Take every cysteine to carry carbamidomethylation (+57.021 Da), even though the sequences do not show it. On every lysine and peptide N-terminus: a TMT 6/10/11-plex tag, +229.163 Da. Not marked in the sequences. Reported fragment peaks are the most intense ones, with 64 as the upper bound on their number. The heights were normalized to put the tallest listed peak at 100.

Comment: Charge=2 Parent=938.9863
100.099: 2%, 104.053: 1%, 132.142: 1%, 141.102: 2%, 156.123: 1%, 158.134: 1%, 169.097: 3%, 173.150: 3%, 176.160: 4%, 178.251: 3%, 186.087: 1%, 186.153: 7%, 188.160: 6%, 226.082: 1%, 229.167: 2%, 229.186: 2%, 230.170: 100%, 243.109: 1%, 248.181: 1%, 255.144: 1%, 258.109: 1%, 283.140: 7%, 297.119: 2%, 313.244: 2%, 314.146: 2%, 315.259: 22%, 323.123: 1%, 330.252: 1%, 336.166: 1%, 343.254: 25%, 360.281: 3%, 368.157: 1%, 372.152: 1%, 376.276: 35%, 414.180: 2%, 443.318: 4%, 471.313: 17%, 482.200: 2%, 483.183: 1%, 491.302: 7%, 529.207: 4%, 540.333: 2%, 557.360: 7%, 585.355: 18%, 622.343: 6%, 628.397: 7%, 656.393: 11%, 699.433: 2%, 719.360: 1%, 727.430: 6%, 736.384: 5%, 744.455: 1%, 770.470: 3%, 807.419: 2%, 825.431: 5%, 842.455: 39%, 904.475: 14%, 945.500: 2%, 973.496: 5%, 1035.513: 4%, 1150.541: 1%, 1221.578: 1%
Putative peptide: LQNAADMPANMDK [very strong]
Molecular formula: C73[13C]8H135N19[15N]2O25S2
Precursor error: -0.4 ppm
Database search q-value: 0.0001
Source protein: Cytosolic purine 5'-nucleotidase (NT5C2, P49902)
Observed mass: 1875.958 Da
Fragment assignments: 376.276: y1 +K, 491.302: y2 +D, 622.343: y3 +M, 736.384: y4 +N, 807.419: y5 +A, 904.475: y6 +P, 1035.513: y7 +M, 1150.541: y8 +D, 1221.578: y9 +A, 343.254: b1 +L, 471.313: b2 +Q, 585.355: b3 +N, 656.393: b4 +A, 727.430: b5 +A, 842.455: b6 +D, 973.496: b7 +M, 719.360: y4-NH3, 825.431: b6-NH3, 315.259: a1, 443.318: a2, 557.360: a3, 628.397: a4, 699.433: a5, 945.500: a7, 141.102: internal-PA-CO, 169.097: internal-PA, 186.087: internal-NA, 243.109: internal-QN, 258.109: internal-AAD, 283.140: internal-PAN, 314.146: internal-QNA, 372.152: internal-NAAD, 414.180: internal-MPAN, 529.207: internal-PANMD, 104.053: immonium M, 230.170: whole tag

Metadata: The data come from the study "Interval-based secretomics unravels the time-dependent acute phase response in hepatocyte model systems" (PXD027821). Source species: Homo sapiens. Protease used: trypsin. Spectra from Q Exactive.